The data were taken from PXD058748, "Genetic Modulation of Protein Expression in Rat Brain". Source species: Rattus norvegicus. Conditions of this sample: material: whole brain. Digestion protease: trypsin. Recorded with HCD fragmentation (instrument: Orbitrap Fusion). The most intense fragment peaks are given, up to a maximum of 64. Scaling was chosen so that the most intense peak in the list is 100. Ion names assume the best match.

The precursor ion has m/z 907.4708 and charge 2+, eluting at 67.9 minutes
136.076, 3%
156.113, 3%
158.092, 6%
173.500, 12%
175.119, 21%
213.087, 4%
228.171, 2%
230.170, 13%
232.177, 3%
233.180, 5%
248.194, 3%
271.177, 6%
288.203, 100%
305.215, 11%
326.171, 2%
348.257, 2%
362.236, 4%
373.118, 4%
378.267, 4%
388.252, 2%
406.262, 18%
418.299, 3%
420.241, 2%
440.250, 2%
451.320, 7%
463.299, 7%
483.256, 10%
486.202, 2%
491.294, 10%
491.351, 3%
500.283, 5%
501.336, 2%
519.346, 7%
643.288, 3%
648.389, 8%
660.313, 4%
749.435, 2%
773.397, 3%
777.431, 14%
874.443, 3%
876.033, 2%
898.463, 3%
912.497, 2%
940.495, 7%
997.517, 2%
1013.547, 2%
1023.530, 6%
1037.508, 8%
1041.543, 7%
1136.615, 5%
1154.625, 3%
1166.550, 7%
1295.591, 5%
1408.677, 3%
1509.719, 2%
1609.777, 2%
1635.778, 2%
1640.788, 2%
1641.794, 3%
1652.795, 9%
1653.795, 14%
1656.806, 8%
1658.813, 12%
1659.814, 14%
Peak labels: 136.076: Y immonium, 158.092: y1-NH3, 175.119: y1, 213.087: int(PD), 271.177: y2-NH3, 288.203: y2, 305.215: intact tag, 326.171: int(PDL), 373.118: int(C(+57.02)PD), 378.267: a1, 406.262: b1, 483.256: y4-NH3, 486.202: int(IC(+57.02)PD), 491.351: a2, 500.283: y4, 501.336: b2-H2O, 519.346: b2, 643.288: y5-NH3, 648.389: b3, 660.313: y5, 749.435: a4, 773.397: y6, 777.431: b4, 874.443: y7, 898.463: prec-H2O²⁺, 912.497: a5, 940.495: b5, 1013.547: a6, 1023.530: b6-H2O, 1037.508: y8, 1041.543: b6, 1136.615: b7-H2O, 1154.625: b7, 1166.550: y9, 1295.591: y10, 1408.677: y11
Peptide: (+304.21)-TIEEYTIC(+57.02)PDLR
Estimated probability: 99%
Modifications: a TMTpro tag on the N-terminus and carbamidomethylation on C8
Chemical formula: C73[13C]7H129N17[15N]2O26S
Matched intensity: 67%
Bond coverage: 10 of 11
Neutral mass: 1812.927 Da